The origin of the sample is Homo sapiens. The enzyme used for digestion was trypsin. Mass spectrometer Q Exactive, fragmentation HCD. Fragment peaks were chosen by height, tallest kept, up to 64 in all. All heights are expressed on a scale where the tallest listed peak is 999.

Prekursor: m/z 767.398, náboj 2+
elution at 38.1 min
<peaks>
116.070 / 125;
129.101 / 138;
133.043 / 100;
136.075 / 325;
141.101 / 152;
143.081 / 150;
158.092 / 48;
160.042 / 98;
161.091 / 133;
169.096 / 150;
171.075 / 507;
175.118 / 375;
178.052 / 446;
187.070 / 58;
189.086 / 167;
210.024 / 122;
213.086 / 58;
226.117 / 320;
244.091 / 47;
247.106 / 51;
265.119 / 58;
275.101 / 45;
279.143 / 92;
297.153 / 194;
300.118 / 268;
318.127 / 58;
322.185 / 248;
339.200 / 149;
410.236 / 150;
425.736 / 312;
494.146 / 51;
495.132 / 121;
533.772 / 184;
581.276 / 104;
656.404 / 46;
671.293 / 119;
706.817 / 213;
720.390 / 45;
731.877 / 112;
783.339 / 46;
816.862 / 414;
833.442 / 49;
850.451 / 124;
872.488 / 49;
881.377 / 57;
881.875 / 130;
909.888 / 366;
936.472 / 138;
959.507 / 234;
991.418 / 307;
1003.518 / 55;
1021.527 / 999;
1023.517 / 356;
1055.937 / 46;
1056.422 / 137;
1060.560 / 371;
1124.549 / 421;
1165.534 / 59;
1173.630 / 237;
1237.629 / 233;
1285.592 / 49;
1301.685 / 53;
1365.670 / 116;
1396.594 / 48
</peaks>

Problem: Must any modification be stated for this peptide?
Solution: Yes, the following: oxidation on M10.

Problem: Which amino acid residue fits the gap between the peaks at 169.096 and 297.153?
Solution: They sit 128.057 apart, and that matches glutamine (Q) (residue mass 128.059).

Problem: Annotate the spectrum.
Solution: {"175.118": "y(1)", "720.390": "y(6)", "936.472": "y(8)", "1023.517": "y(9)", "1124.549": "y(10)", "1237.629": "y(11)", "1365.670": "y(12)", "731.877": "y(13)^2", "169.096": "b(2)", "297.153": "b(3)", "410.236": "b(4)", "158.092": "y(1)-NH3", "656.404": "y(6)-CH4SO", "959.507": "y(9)-CH4SO", "1060.560": "y(10)-CH4SO", "1173.630": "y(11)-CH4SO", "1301.685": "y(12)-CH4SO", "279.143": "b(3)-H2O", "141.101": "a(2)", "339.200": "int. PQL"}

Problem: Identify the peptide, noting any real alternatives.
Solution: APQLTSSELM[Oxidation]AITR
Confidence: 99%

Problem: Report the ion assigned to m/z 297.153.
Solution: m/z 297.153, ion b(3), the first 3 residues (APQ), charge 1+.